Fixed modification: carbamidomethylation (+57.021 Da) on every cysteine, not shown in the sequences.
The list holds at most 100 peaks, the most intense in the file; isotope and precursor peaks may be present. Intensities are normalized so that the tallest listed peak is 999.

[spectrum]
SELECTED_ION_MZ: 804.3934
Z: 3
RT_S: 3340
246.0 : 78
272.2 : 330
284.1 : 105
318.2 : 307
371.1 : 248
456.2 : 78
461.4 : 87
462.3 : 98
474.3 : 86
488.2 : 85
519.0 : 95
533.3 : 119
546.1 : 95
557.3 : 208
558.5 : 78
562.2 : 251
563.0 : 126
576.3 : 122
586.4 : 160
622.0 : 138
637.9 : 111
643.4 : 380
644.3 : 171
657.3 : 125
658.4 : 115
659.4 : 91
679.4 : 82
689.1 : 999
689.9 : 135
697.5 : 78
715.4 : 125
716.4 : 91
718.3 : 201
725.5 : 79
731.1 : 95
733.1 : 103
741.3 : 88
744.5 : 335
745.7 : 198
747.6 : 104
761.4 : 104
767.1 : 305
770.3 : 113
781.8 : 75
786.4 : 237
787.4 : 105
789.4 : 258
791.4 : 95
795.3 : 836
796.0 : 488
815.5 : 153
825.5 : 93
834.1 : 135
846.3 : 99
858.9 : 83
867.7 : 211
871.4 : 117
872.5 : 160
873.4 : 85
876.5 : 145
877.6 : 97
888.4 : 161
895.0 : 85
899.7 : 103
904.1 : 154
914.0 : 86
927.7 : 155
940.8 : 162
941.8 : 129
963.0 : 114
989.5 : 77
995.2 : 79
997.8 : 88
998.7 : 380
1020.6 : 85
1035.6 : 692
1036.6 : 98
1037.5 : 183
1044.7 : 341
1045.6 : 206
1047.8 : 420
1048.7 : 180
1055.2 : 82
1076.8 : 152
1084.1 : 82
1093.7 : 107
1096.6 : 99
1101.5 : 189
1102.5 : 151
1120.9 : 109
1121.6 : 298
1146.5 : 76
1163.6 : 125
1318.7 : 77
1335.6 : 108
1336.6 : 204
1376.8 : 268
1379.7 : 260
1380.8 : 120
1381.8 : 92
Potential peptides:
1. AVM(ox)VDFEARPGEYDATGLNLAR - 99%
Mods: oxidation on M3
Elemental formula: C104H163N29O35S
Error: -0.1 ppm
Bond coverage: 11 of 21
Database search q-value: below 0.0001
Matched peaks: y13^2+ (689.1), b9 (1035.6), y19^2+ (1047.8), y6 (643.4), y7 (744.5), b3 (318.2), y14^2+ (767.1), y13 (1376.8), y7 isotope (745.7), y6 isotope (644.3), y17^2+ (940.8), y5 (586.4), y8 (815.5), y10 (1093.7), b9 isotope (1036.6), b6 (679.4), y4-NH3 (456.2), y2 (246.0), b12 (1318.7)

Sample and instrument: This one is from Cutibacterium granulosum DSM 20700. Digestion was done with trypsin. Fragment spectra were generated by CID and measured on Orbitrap Fusion Lumos. Fragment m/z values are accurate only to about 0.5.